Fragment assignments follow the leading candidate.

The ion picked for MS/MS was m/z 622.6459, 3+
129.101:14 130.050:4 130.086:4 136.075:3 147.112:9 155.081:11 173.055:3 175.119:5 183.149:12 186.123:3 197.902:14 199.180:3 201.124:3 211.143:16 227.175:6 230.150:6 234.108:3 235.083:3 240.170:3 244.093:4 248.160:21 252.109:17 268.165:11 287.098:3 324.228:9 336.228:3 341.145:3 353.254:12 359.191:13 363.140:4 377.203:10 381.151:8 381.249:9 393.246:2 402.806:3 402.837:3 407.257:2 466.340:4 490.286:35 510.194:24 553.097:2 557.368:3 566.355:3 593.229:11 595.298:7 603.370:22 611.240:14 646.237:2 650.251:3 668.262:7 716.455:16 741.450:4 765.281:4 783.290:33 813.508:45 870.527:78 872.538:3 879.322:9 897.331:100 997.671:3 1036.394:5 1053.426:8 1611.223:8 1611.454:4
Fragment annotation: 147.11 y1 +K, 248.16 y2 +T, 377.20 y3 +E, 490.29 y4 +I, 603.37 y5 +I, 716.46 y6 +L, 813.51 y7 +P, 407.26 y7(2+), 870.53 y8 +G, 252.11 b2 +HN, 381.15 b3 +E, 510.19 b4 +E, 611.24 b5 +T, 668.26 b6 +G, 783.29 b7 +D, 897.33 b8 +N, 1053.43 b10 +VG, 129.10 y1-H2O, 130.09 y1-NH3, 230.15 y2-H2O, 359.19 y3-H2O, 235.08 b2-NH3, 363.14 b3-H2O, 593.23 b5-H2O, 650.25 b6-H2O, 765.28 b7-H2O, 879.32 b8-H2O, 1036.39 b10-NH3, 155.08 int(GP), 173.06 int(GD), 183.15 int(PL-CO), 199.18 int(LI-CO), 211.14 int(PL), 227.18 int(LI), 244.09 int(NE), 268.17 int(GPL), 287.10 int(GDN), 324.23 int(PLI), 381.25 int(GPLI), 566.36 int(PLIIE)
Matches:
1. HNEETGDNVGPLIIETK - confident, 99%
Mass error: -0.4 ppm | Share of listed intensity explained: 85% | Bonds covered: 15 of 16 | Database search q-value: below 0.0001 | Protein match: CDGSH iron-sulfur domain-containing protein 2 homologue (Q15ES6) | Position in protein: 113-129 | Taxon: Schistosoma mansoni | Order not shown by the fragments: H1-N2

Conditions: Material from Schistosoma mansoni was analysed. Sample details: material: esophageal fragment of adult worm; time: adult, 45 days after mouse infection. The enzyme used for digestion was trypsin. Data acquired on Q Exactive HF.